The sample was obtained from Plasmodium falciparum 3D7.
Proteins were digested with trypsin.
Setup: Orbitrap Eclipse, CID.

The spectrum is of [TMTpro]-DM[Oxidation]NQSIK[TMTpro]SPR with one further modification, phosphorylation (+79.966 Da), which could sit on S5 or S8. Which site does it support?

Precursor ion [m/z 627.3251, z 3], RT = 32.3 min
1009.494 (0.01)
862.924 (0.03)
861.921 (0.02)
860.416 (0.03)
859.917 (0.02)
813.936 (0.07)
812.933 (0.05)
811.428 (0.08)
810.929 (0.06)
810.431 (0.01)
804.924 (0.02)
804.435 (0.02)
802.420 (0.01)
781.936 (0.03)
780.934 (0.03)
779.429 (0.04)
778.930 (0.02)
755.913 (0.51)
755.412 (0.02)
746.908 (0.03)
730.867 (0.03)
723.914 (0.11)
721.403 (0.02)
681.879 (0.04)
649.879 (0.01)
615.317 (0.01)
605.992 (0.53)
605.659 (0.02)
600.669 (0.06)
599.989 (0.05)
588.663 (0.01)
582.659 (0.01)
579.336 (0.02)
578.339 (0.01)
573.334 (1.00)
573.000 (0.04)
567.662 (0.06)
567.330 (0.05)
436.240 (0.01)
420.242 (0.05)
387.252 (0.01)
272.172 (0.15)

Fits S8, not S5: y_4^2 at 436.240, b_7^2 at 721.403 and b_6 at 1009.494. S8 carries the modification: [TMTpro]-DM[Oxidation]NQSIK[TMTpro]S[Phospho]PR.

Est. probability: 99%
Annotation: 272.172 is y_2, 436.240 is y_4^2, 730.867 is y_9^2, 420.242 is b_1, 1009.494 is b_6, 721.403 is b_7^2, 387.252 is y_4-H3PO4^2, 681.879 is y_9-H3PO4^2, 755.913 is b_8-H3PO4^2, 804.435 is b_9-H3PO4^2, 605.992 is parent-CH4SO^3